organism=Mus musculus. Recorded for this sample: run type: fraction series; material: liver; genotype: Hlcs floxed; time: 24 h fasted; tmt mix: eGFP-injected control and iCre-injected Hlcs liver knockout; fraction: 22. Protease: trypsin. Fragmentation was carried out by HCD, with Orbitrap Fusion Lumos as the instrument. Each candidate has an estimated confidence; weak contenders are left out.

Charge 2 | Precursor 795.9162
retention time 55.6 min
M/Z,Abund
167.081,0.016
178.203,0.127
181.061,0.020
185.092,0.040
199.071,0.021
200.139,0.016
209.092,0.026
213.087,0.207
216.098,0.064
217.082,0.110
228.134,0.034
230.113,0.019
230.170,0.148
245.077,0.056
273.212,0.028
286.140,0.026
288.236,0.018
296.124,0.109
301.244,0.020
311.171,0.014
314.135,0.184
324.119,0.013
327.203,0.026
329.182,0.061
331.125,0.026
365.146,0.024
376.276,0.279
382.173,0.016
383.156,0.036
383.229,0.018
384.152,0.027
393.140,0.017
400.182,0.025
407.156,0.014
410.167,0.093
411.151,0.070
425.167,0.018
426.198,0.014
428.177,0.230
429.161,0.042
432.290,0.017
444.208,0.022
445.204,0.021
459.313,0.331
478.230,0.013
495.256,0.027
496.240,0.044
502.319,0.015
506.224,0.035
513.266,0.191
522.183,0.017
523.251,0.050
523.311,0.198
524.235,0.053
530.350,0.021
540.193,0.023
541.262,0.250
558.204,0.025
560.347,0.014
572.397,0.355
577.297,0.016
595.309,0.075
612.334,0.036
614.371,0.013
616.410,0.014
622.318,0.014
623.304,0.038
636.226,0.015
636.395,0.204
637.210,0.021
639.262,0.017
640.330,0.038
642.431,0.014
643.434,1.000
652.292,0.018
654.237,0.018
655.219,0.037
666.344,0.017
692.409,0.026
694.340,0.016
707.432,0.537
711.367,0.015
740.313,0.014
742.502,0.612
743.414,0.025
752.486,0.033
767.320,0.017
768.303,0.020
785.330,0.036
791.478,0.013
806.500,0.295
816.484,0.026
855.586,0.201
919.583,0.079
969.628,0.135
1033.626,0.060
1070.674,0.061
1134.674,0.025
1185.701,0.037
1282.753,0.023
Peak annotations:
- a2, 217.082
- cleaved tag, 230.170
- b2, 245.077
- internal-TNL-H2O, 311.171
- a3, 314.135
- b3-H2O, 324.119
- internal-NLV, 327.203
- internal-TNL, 329.182
- internal-DTN, 331.125
- y1, 376.276
- internal-PDTN, 428.177
- internal-DTNL, 444.208
- y2-CH4SO, 459.313
- y2, 523.311
- b5-H2O, 540.193
- internal-PDTNL, 541.262
- b5, 558.204
- y3-CH4SO, 572.397
- y3, 636.395
- internal-PDTNLV, 640.330
- y4-CH4SO, 643.434
- b6-H2O, 654.237
- b6-NH3, 655.219
- y4, 707.432
- y5-CH4SO, 742.502
- b7-H2O, 767.320
- b7-NH3, 768.303
- b7, 785.330
- y5, 806.500
- y6-CH4SO, 855.586
- y6, 919.583
- y7-CH4SO, 969.628
- y7, 1033.626
- y8-CH4SO, 1070.674
- y8, 1134.674
- y9-CH4SO, 1185.701
- y10-CH4SO, 1282.753
Top hit: DEPDTNLVALM[Oxidation]K[TMT6plex]
Est. probability: 0.99
Intensity explained: 72% | Bond coverage: 9 of 11 | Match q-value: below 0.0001 | Precursor neutral mass: 1589.818 Da | Order not fixed by the main ion series: D1-E2, P3-D4